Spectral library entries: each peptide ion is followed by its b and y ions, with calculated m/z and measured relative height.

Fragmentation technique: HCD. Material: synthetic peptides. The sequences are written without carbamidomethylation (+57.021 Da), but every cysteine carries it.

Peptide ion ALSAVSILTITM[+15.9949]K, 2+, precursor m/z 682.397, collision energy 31
147.11; 13 [y1]
185.13; 45 [b2]
272.16; 22 [b3]
294.15; 16 [y2]
343.20; 25 [b4]
395.20; 48 [y3]
442.27; 14 [b5]
508.28; 21 [y4]
529.30; 6 [b6]
609.33; 46 [y5]
642.38; 3 [b7]
722.41; 55 [y6]
755.47; 1 [b8]
835.50; 24 [y7]
922.53; 100 [y8]
1021.60; 35 [y9]
1092.63; 11 [y10]
1179.67; 32 [y11]

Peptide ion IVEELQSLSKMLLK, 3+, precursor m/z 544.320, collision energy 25
147.11; 2 [y1]
213.16; 18 [b2]
524.32; 2 [y9 2+]
580.86; 5 [y10 2+]
645.38; 9 [y11 2+]
709.90; 100 [y12 2+]
719.45; 2 [y6]
759.43; 29 [y13 2+]
919.56; 2 [y8]

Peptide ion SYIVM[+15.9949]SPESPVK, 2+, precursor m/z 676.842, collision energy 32
147.11; 13 [y1]
246.18; 2 [y2]
251.10; 100 [b2]
343.23; 29 [y3]
364.19; 54 [b3]
430.27; 23 [y4]
445.72; 4 [y8 2+]
463.26; 9 [b4]
495.25; 11 [y9 2+]
551.79; 3 [y10 2+]
559.31; 3 [y5]
610.29; 3 [b5]
633.33; 2 [y11 2+]
656.36; 50 [y6]
743.39; 78 [y7]
890.43; 82 [y8]
989.50; 74 [y9]
1102.58; 26 [y10]

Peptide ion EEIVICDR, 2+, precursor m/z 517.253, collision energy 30
175.12; 12 [y1]
259.09; 33 [b2]
282.13; 2 [y4 2+]
290.15; 4 [y2]
331.67; 3 [y5 2+]
372.18; 9 [b3]
388.21; 2 [y6 2+]
450.18; 45 [y3]
471.24; 3 [b4]
563.26; 100 [y4]
662.33; 78 [y5]
775.41; 37 [y6]
904.46; 3 [y7]

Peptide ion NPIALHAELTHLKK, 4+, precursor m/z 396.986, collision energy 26
147.11; 22 [y1]
212.10; 3 [b2]
263.18; 5 [y4 2+]
275.21; 12 [y2]
313.70; 2 [y5 2+]
359.55; 39 [y9 3+]
370.24; 9 [y6 2+]
388.29; 18 [y3]
397.24; 100 [y10 3+]
420.92; 41 [y11 3+]
434.77; 7 [y7 2+]
458.61; 29 [y12 3+]
470.28; 47 [y8 2+]
490.96; 35 [y13 3+]
525.35; 7 [y4]
538.81; 39 [y9 2+]
595.36; 21 [y10 2+]
626.40; 7 [y5]
630.87; 30 [y11 2+]
687.42; 11 [y12 2+]
739.48; 7 [y6]
868.53; 2 [y7]
939.56; 7 [y8]

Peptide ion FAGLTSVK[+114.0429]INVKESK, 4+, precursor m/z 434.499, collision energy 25
147.11; 13 [y1]
219.11; 31 [b2]
234.14; 16 [y2]
276.13; 13 [b3]
352.70; 4 [y6 2+]
353.88; 5 [y8 3+]
363.19; 8 [y3]
386.90; 16 [y9 3+]
389.22; 6 [b4]
409.24; 18 [y7 2+]
415.91; 14 [y10 3+]
449.59; 17 [y11 3+]
487.29; 9 [y12 3+]
490.27; 5 [b5]
491.28; 8 [y4]
506.29; 9 [y13 3+]
529.97; 20 [y14 3+]
530.31; 100 [y8 2+]
573.32; 5 [b10 2+]
577.30; 4 [b6]
579.85; 43 [y9 2+]
590.35; 6 [y5]
623.36; 75 [y10 2+]
673.89; 100 [y11 2+]
704.39; 17 [y6]
730.43; 8 [y12 2+]
758.94; 7 [y13 2+]
817.48; 12 [y7]

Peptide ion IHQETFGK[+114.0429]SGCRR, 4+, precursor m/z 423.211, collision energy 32
175.12; 7 [y1]
251.15; 25 [b2]
293.15; 5 [y6 3+]
305.15; 2 [b5 2+]
318.16; 12 [y5 2+]
379.21; 16 [b3]
439.22; 36 [y6 2+]
467.74; 100 [y7 2+]
508.25; 16 [b4]
526.25; 9 [y12 3+]
541.27; 60 [y8 2+]
591.79; 12 [y9 2+]
609.30; 11 [b5]
635.30; 3 [y5]
656.31; 5 [y10 2+]
720.34; 4 [y11 2+]

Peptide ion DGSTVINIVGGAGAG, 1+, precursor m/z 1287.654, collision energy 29
204.10; 1 [y3]
361.14; 6 [b4]
389.18; 16 [y6]
460.20; 41 [b5]
488.25; 23 [y7]
573.29; 29 [b6]
601.33; 9 [y8]
687.33; 51 [b7]
715.37; 14 [y9]
800.41; 100 [b8]
828.46; 6 [y10]
899.48; 28 [b9]
956.50; 9 [b10]
1013.53; 11 [b11]
1084.56; 14 [b12]
1141.58; 7 [b13]
1212.62; 6 [b14]

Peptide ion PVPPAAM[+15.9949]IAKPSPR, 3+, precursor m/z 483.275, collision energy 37
175.12; 14 [y1]
197.13; 24 [b2]
228.63; 9 [y4 2+]
272.17; 8 [y2]
292.68; 2 [y5 2+]
359.20; 6 [y3]
384.74; 2 [y7 2+]
456.26; 100 [y4]
458.26; 5 [y8 2+]
462.27; 6 [b5]
493.78; 12 [y9 2+]
529.29; 16 [y10 2+]
533.31; 5 [b6]
577.82; 53 [y11 2+]
584.35; 26 [y5]
626.35; 32 [y12 2+]
655.39; 43 [y6]
768.47; 21 [y7]
915.51; 4 [y8]
986.55; 4 [y9]
1057.58; 3 [y10]
1154.64; 4 [y11]

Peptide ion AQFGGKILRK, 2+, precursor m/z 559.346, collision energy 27
147.11; 9 [y1]
200.10; 65 [b2]
303.21; 7 [y2]
347.17; 12 [b3]
386.26; 5 [y7 2+]
404.19; 3 [b4]
416.30; 7 [y3]
459.80; 91 [y8 2+]
486.29; 15 [b9 2+]
523.83; 22 [y9 2+]
529.38; 11 [y4]
657.48; 6 [y5]
702.39; 5 [b7]
714.50; 14 [y6]
771.52; 62 [y7]
918.59; 100 [y8]
971.58; 3 [b9]

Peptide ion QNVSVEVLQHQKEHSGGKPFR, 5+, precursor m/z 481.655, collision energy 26
175.12; 3 [y1]
210.12; 4 [y3 2+]
243.11; 5 [b2]
322.19; 2 [y2]
342.18; 4 [b3]
374.71; 2 [y7 2+]
419.24; 11 [y3]
429.21; 4 [b4]
443.24; 3 [y8 2+]
464.25; 1 [b12 3+]
469.91; 14 [y12 3+]
507.27; 10 [b13 3+]
507.76; 2 [y9 2+]
512.60; 11 [y13 3+]
528.28; 2 [b5]
550.29; 55 [y14 3+]
571.81; 4 [y10 2+]
583.32; 68 [y15 3+]
626.33; 100 [y16 3+]
635.84; 18 [y11 2+]
657.32; 3 [b6]
659.35; 14 [y17 3+]
661.38; 3 [y6]
688.36; 19 [y18 3+]
704.37; 8 [y12 2+]
721.39; 1 [y19 3+]
748.41; 5 [y7]
756.39; 1 [b7]
760.40; 2 [b13 2+]
768.39; 4 [y13 2+]
824.94; 3 [y14 2+]

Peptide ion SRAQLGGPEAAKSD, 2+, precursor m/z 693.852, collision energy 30
221.08; 5 [y2]
349.17; 34 [y3]
420.21; 14 [y4]
443.24; 8 [b4]
448.73; 9 [b9 2+]
484.25; 17 [b10 2+]
491.25; 9 [y5]
519.77; 5 [b11 2+]
556.32; 14 [b5]
583.82; 9 [b12 2+]
613.34; 13 [b6]
627.33; 50 [b13 2+]
670.36; 17 [b7]
717.34; 6 [y7]
831.38; 5 [y9]
896.46; 30 [b9]
967.50; 37 [b10]
1038.53; 100 [b11]
1166.63; 6 [b12]

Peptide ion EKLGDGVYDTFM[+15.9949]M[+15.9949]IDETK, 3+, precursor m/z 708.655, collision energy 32
147.11; 47 [y1]
248.16; 75 [y2]
258.14; 20 [b2]
371.23; 26 [b3]
377.20; 34 [y3]
450.20; 53 [y7 2+]
492.23; 100 [y4]
523.73; 35 [y8 2+]
543.28; 6 [b5]
574.25; 9 [y9 2+]
600.30; 20 [b6]
605.31; 60 [y5]
686.81; 6 [b12 2+]
699.37; 42 [b7]
752.35; 81 [y6]
862.43; 10 [b8]
899.38; 96 [y7]
977.46; 35 [b9]
1046.45; 33 [y8]
1078.51; 21 [b10]
1225.57; 7 [b11]
1262.53; 9 [y10]